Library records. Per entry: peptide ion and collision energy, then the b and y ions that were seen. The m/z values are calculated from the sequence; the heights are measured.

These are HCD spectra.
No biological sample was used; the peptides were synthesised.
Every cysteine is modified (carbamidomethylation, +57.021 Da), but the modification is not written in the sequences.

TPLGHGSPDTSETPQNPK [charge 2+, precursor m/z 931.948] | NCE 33
147.113	10	y1
199.108	11	b2
244.166	89	y2
358.208	35	y3
369.213	10	b4
486.267	5	y4
506.272	26	b5
563.294	19	b6
583.320	100	y5
590.267	4	b12²⁺
607.288	1	y11²⁺
640.791	6	b13²⁺
650.326	54	b7
684.367	28	y6
689.318	1	b14²⁺
747.845	43	y14²⁺
753.347	2	b15²⁺
776.355	33	y15²⁺
810.368	3	b16²⁺
813.410	6	y7
832.897	11	y16²⁺
862.405	17	b9
881.424	24	y17²⁺
900.442	9	y8
963.453	7	b10
1001.490	24	y9
1050.485	4	b11
1116.517	3	y10
1179.528	20	b12
1213.570	68	y11
1280.575	34	b13
1300.602	18	y12
1357.623	44	y13
1494.682	6	y14
1505.687	6	b15
1551.703	6	y15
1619.730	12	b16
1664.787	1	y16

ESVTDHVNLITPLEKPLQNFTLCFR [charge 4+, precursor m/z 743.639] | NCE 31
175.119	6	y1
217.082	6	b2
322.187	4	y2
441.701	4	b8²⁺
482.218	11	y3
498.243	9	b9²⁺
588.315	13	y14³⁺
595.302	20	y4
605.309	9	b11²⁺
621.998	5	y15³⁺
648.332	9	y10²⁺
669.284	7	b6
696.350	41	y5
712.379	25	y11²⁺
768.352	11	b7
776.901	18	y12²⁺
833.443	15	y13²⁺
843.418	14	y6
881.969	100	y14²⁺
932.493	47	y15²⁺
948.169	3	y24³⁺
957.461	22	y7
995.479	61	b9
1085.520	10	y8
1108.563	13	b10
1198.604	6	y9
1209.611	3	b11
1295.656	100	y10
1423.751	8	y11
1552.794	4	y12

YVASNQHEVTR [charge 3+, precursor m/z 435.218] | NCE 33
175.119	37	y1
263.139	19	b2
276.167	24	y2
321.172	21	y5²⁺
375.235	38	y3
385.201	5	y6²⁺
442.223	22	y7²⁺
485.739	50	y8²⁺
504.278	69	y4
521.257	94	y9²⁺
535.251	2	b5
570.791	11	y10²⁺
641.337	100	y5
769.395	24	y6
883.438	20	y7
970.470	16	y8
1041.507	3	y9

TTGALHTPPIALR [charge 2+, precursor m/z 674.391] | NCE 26
175.119	10	y1
203.103	2	b2
260.124	1	b3
288.203	1	y2
331.161	14	b4
359.240	2	y3
452.772	20	y8²⁺
509.314	7	y9²⁺
569.377	3	y5
573.343	23	y11²⁺
581.304	28	b6
623.867	3	y12²⁺
666.430	100	y6
682.352	47	b7
767.477	52	y7
904.536	49	y8
989.541	2	b10
1017.620	10	y9
1173.663	3	b12

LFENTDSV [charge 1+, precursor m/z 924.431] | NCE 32
205.118	20	y2
261.160	100	b2
320.145	7	y3
390.202	35	b3
421.193	7	y4
504.245	16	b4
535.236	8	y5
605.293	13	b5
664.278	4	y6
720.320	5	b6
807.352	3	b7

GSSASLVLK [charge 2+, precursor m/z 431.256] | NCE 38
145.061	35	b2
147.113	76	y1
232.093	1	b3
260.197	100	y2
359.265	44	y3
472.349	17	y4
559.381	58	y5
630.419	29	y6
717.451	19	y7

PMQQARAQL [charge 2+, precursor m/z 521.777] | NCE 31
132.102	5	y1
229.101	25	b2
356.682	3	b6²⁺
357.159	12	b3
456.229	12	b8²⁺
487.299	7	y4
558.336	18	y5
686.394	42	y6
783.393	4	b7
814.453	100	y7
945.493	63	y8

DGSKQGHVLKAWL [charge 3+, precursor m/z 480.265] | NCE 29
132.102	64	y1
173.056	14	b2
260.088	4	b3
318.181	19	y2
355.664	100	b7²⁺
365.237	4	y6²⁺
388.183	3	b4
389.218	14	y3
405.199	26	b8²⁺
433.766	10	y7²⁺
461.741	9	b9²⁺
462.277	4	y8²⁺
516.241	4	b5
517.313	22	y4
525.788	20	b10²⁺
526.306	16	y9²⁺
561.307	41	b11²⁺
573.263	9	b6
590.353	19	y10²⁺
630.397	45	y5
633.870	17	y11²⁺
654.346	29	b12²⁺
662.380	14	y12²⁺
710.322	28	b7
729.466	23	y6
809.390	4	b8
922.474	6	b9
1050.569	1	b10